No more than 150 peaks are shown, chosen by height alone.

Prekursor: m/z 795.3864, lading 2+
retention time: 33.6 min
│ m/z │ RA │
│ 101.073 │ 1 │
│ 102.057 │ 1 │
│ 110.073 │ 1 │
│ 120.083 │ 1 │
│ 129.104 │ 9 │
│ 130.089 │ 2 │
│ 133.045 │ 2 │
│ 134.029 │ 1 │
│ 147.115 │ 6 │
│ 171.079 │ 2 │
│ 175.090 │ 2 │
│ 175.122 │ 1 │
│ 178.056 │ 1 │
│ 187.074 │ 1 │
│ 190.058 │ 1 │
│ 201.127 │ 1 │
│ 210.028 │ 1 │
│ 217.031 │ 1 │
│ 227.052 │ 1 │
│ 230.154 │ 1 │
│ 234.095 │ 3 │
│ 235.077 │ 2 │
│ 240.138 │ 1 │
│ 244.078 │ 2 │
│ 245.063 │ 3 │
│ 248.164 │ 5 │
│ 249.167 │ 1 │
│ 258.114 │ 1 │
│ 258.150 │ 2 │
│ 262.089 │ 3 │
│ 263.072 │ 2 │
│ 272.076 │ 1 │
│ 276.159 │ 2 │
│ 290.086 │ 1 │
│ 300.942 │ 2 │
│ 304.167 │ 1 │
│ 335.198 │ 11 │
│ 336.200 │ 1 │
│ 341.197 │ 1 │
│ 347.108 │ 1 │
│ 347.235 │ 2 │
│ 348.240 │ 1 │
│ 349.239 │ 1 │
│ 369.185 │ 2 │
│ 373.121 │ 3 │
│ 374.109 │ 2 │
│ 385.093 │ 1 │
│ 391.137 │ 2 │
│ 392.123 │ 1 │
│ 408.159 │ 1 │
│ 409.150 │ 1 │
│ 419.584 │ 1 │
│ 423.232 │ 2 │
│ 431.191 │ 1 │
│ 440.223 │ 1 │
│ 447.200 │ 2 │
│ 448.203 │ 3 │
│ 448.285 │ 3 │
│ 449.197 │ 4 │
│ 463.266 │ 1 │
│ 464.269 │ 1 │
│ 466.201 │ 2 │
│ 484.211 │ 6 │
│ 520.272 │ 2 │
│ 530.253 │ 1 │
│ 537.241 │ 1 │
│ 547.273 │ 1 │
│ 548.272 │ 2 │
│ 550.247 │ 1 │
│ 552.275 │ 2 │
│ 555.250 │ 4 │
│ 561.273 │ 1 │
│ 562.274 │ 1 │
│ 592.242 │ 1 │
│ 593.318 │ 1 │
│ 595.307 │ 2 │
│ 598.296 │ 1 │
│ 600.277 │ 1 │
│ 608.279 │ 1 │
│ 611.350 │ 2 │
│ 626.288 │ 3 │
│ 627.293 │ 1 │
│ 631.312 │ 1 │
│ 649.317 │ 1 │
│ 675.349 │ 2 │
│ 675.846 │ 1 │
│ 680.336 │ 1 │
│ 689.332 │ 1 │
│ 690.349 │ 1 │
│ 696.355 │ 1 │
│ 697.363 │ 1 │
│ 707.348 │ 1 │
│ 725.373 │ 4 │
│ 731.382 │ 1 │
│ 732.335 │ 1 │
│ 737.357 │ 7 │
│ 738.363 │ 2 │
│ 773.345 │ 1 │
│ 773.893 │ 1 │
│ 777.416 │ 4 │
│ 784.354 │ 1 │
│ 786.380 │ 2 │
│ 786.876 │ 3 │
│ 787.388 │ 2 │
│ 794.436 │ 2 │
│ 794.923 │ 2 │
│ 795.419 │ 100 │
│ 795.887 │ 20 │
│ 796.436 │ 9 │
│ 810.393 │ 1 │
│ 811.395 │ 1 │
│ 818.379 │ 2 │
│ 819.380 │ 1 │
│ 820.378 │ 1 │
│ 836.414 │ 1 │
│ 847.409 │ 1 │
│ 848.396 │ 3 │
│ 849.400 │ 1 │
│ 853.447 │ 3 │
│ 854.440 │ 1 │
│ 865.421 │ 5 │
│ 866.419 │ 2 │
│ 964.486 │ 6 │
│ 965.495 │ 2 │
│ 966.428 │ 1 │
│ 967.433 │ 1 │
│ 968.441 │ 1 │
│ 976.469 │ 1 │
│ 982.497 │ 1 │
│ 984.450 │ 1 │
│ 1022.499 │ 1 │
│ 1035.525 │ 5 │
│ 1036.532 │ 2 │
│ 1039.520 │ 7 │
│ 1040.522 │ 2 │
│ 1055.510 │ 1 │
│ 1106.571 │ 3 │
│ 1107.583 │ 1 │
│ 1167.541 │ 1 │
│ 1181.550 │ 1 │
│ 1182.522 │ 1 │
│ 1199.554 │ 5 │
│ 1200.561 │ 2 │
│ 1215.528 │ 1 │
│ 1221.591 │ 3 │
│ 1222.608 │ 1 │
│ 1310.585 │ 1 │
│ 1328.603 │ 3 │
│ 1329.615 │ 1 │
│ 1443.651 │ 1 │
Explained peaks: 147.12 -> y1; 276.16 -> y2; 423.23 -> y3; 552.28 -> y4; 680.34 -> y5; 737.36 -> y6; 865.42 -> y7; 964.49 -> y8; 1035.53 -> y9; 1106.57 -> y10; 1221.59 -> y11; 675.35 -> y12^2+; 369.19 -> b3; 484.21 -> b4; 555.25 -> b5; 626.29 -> b6; 1167.54 -> b11; 1443.65 -> b13; 129.10 -> y1-H2O; 130.09 -> y1-NH3; 258.15 -> y2-H2O; 847.41 -> y7-H2O; 848.40 -> y7-NH3; 466.20 -> b4-H2O; 537.24 -> b5-H2O; 608.28 -> b6-H2O; 707.35 -> b7-H2O; 598.30 -> a6; 786.38 -> prec-H2O^2+; 786.88 -> prec-NH3^2+; 258.11 -> int(DAA); 101.07 -> immonium Q; 102.06 -> immonium E; 120.08 -> immonium F; 627.29 -> b6 M+1; 675.85 -> y12^2+ M+1; 738.36 -> y6 M+1; 849.40 -> y7-NH3 M+1; 866.42 -> y7 M+1; 965.50 -> y8 M+1; 1036.53 -> y9 M+1; 1107.58 -> y10 M+1
Proposed sequence: (-17.03)-QEKDAAVQGQEFEK
Confidence: 0.99
Elemental formula: C68H104N18O26
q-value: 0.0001
Order taken from the database: Q1-E2

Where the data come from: Conditions of this sample: material: bacterial cells; medium: meat simulation medium; time: exponential growth phase. The proteins were cleaved with trypsin. Spectra were acquired by HCD fragmentation; the instrument was Q Exactive HF-X.